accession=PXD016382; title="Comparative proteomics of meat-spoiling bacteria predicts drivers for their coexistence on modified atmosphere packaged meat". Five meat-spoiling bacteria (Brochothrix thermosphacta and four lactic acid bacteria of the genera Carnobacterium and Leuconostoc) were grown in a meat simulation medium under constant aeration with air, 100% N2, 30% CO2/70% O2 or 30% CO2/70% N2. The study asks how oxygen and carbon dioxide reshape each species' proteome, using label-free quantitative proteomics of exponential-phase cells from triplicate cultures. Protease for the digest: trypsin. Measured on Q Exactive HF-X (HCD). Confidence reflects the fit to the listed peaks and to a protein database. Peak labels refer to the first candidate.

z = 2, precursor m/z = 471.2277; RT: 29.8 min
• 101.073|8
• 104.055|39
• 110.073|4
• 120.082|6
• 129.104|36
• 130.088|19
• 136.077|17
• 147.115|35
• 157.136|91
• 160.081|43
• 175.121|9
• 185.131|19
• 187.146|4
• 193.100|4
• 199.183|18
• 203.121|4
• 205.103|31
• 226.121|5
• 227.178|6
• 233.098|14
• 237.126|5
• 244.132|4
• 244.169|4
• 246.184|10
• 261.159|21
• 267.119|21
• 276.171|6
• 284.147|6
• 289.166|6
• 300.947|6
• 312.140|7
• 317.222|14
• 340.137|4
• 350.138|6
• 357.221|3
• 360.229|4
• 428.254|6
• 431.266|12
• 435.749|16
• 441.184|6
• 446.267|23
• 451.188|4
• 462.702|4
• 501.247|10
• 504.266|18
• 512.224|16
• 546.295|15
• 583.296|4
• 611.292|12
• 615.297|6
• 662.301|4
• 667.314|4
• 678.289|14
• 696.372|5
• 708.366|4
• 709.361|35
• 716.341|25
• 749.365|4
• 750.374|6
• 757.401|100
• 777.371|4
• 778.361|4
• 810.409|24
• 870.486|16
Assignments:
147.115  y1+
261.159  y2+
360.229  y3+
431.266  y4+
546.295  y5+
709.361  y6+
810.409  y7+
233.098  b2+
129.104  y1-H2O+
130.088  y1-NH3+
244.132  y2-NH3+
205.103  a2+
350.138  internal YDA
451.188  internal TYDA
104.055  Imm-M
136.077  Imm-Y
Shortlist:
- MTYDAVNK	confident
Formula: C40H64N10O14S
Calculated mass: 940.4324 Da
Explained intensity: 34%
Bonds covered: 7 of 7
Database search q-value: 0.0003
Precursor neutral mass: 940.441 Da
Order not shown by the fragments: none